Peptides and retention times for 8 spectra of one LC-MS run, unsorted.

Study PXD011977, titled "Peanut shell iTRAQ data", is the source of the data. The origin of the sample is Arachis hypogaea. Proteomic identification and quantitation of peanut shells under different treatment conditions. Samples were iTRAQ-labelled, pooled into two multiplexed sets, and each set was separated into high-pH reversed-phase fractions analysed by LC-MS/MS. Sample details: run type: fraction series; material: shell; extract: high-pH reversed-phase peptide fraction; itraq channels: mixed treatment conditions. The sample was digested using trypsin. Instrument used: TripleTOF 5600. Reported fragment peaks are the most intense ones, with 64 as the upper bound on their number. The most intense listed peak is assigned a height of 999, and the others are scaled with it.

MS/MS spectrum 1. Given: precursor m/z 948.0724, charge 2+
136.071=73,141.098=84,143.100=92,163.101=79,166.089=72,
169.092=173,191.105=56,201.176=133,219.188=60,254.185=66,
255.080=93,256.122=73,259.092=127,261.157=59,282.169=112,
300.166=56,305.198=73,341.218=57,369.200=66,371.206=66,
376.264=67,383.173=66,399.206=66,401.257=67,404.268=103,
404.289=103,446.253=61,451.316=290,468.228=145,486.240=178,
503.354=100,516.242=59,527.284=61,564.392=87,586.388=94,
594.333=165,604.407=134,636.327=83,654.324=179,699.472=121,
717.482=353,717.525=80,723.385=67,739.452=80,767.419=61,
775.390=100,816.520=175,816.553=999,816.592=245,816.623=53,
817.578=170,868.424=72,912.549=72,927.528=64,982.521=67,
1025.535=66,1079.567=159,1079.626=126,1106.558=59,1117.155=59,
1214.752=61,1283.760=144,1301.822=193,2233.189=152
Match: [iTRAQ8plex]-VVTIVPPGFSPAIFF (prob. 99%)
Explained peaks: y1 (166.089) | internal PPGF (399.206) | b1 (404.289) | internal PPGFS (486.240) | b2 (503.354) | b3-H2O (586.388) | y5 (594.333) | b3 (604.407) | b4-H2O (699.472) | b4 (717.482) | b5 (816.553) | y9 (982.521) | y10 (1079.567) | b9 (1214.752) | b10-H2O (1283.760)
Eluted at 61.9 min

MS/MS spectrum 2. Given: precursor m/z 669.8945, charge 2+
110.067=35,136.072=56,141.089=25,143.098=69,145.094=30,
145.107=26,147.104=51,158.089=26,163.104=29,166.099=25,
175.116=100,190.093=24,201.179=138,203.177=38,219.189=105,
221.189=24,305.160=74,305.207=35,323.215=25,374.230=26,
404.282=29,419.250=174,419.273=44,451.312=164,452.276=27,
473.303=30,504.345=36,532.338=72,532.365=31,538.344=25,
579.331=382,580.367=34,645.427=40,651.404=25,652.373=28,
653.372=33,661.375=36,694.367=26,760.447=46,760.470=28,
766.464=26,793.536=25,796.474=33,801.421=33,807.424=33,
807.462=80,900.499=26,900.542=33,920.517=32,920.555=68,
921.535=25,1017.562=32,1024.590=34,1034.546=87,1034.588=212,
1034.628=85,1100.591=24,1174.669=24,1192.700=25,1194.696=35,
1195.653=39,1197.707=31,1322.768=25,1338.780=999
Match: [iTRAQ8plex]-NILN[Deamidated]GTVFR (prob. 99%)
Explained peaks: y1 (175.116) | y2-NH3 (305.160) | b1 (419.250) | a2 (504.345) | b2 (532.338) | y5 (579.331) | b3 (645.427) | precursor-NH3(2+) (661.375) | b4 (760.447) | y7 (807.424) | b6-H2O (900.499) | y8 (920.517)
Eluted at 29.0 min

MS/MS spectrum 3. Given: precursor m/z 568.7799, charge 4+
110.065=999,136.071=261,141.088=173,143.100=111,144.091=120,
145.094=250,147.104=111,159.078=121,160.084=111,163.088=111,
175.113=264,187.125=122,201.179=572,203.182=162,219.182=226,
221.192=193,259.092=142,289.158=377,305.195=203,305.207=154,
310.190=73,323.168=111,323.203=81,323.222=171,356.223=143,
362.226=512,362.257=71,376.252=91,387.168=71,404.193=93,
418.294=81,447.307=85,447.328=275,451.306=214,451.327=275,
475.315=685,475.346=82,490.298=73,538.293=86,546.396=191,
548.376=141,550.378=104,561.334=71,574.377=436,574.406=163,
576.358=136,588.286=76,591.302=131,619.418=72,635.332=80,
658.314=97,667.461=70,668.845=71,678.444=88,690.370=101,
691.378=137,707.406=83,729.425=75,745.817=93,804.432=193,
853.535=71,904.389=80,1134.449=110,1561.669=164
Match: [iTRAQ8plex]-GLVHAALGDDDNDDRN[Deamidated]NR (prob. 90%)
Explained peaks: y2 (289.158) | b4(2+) (356.223) | y3-NH3 (387.168) | y3 (404.193) | a2 (447.328) | b2 (475.315) | a3 (546.396) | b3 (574.377) | y13(2+) (745.817) | b6 (853.535) | y7 (904.389) | y9 (1134.449) | y14 (1561.669)
Eluted at 11.4 min

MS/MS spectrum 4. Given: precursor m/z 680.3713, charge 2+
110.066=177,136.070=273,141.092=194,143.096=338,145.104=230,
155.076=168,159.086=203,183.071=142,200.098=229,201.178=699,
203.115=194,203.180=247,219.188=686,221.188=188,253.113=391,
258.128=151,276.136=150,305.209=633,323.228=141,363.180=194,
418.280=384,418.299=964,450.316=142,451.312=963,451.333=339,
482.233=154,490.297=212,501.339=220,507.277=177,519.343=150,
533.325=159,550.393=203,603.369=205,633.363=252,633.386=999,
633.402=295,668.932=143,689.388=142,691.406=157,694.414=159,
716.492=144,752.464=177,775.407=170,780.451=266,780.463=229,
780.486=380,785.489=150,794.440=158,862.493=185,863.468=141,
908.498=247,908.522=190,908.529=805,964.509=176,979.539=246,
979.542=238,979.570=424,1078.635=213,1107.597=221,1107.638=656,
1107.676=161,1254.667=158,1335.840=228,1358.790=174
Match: [iTRAQ8plex]-LTNFQAQFS (prob. 99%)
Explained peaks: y2 (253.113) | tag ion (305.209) | b1 (418.299) | b2-H2O (501.339) | b2 (519.343) | b3 (633.386) | b4 (780.451) | b5 (908.522) | b6 (979.542) | b7 (1107.597) | b8 (1254.667)
Eluted at 32.5 min

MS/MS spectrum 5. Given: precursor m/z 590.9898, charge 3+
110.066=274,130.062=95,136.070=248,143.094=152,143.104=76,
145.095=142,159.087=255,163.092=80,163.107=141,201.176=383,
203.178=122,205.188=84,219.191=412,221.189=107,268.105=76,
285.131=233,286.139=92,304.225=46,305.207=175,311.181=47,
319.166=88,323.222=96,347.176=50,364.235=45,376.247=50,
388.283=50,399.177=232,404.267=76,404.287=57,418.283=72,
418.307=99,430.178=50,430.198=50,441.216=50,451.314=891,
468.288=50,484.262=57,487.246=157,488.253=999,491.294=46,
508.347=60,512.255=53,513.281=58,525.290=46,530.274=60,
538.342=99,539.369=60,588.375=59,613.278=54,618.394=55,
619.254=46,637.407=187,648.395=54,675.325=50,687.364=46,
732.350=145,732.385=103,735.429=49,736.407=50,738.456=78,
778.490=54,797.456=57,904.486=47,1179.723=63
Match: FHNIYGPFGTWK[iTRAQ8plex] (prob. 99%)
Explained peaks: b2 (285.131) | b3 (399.177) | y1 (451.314) | b4 (512.255) | y2 (637.407) | b5 (675.325) | b6 (732.350) | y3 (738.456)
Eluted at 27.7 min

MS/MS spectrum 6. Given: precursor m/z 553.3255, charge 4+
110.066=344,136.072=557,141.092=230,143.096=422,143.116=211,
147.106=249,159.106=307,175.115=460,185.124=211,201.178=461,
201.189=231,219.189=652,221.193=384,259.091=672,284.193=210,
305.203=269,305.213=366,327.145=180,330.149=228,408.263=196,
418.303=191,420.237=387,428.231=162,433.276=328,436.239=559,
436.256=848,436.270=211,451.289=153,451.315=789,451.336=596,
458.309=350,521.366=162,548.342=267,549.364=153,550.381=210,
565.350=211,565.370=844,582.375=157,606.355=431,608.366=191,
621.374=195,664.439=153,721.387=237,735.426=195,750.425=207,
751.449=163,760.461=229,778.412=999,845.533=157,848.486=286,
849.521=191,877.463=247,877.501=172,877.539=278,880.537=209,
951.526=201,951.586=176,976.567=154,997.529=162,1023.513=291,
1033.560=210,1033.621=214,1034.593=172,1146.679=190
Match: [iTRAQ8plex]-MLGN[Deamidated]GVVGILAESVNK[iTRAQ8plex] (prob. 98%)
Explained peaks: internal GIL (284.193) | tag ion (305.213) | a1 (408.263) | b1 (436.256) | y1 (451.315) | y2-NH3 (548.342) | y2 (565.370) | b3 (606.355) | y3 (664.439) | b4 (721.387) | y4 (751.449) | b5 (778.412) | b6 (877.463) | y6 (951.526) | b8 (1033.560)
Eluted at 47.9 min

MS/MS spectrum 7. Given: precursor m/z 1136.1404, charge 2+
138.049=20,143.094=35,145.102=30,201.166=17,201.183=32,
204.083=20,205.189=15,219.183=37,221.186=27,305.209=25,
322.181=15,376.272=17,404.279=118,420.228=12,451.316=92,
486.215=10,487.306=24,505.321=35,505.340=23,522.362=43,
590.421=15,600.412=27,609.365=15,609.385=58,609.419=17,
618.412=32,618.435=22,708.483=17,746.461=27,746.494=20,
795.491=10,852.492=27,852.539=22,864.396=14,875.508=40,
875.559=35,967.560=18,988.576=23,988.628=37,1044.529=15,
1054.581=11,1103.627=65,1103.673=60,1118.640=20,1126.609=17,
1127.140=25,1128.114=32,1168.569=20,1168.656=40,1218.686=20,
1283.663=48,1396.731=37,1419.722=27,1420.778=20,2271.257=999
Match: [iTRAQ8plex]-VTIQEIDNSN[Deamidated]GSVSAK[iTRAQ8plex] (prob. 95%)
Explained peaks: tag ion (305.209) | b1 (404.279) | y1 (451.316) | internal QEID (486.215) | b2 (505.321) | y2 (522.362) | a3 (590.421) | b3-H2O (600.412) | y3 (609.385) | b3 (618.412) | b4 (746.461) | y5 (795.491) | b5 (875.508) | y8 (1054.581) | b7 (1103.627) | y10 (1283.663) | y11 (1396.731) | b10 (1419.722)
Eluted at 18.7 min

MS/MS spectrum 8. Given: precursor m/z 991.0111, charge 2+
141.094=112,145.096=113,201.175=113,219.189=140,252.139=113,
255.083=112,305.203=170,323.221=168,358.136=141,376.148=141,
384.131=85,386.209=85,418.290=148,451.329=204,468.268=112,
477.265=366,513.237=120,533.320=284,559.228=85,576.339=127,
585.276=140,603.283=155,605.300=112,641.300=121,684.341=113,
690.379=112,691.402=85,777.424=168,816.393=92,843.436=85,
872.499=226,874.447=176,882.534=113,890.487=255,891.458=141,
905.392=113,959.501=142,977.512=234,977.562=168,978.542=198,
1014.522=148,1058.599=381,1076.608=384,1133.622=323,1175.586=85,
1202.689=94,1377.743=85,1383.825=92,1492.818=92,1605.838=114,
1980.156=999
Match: [iTRAQ8plex]-GDVNSISVGSGTNIQDN (prob. 99%)
Explained peaks: y3-H2O (358.136) | y3 (376.148) | internal GTNI (386.209) | b2 (477.265) | b3 (576.339) | y5-H2O (585.276) | y5 (603.283) | b4 (690.379) | b5 (777.424) | b6-H2O (872.499) | b6 (890.487) | y9 (905.392) | b7-H2O (959.501) | b7 (977.512) | b8-H2O (1058.599) | b8 (1076.608) | b9 (1133.622) | b14 (1605.838)
Eluted at 15.4 min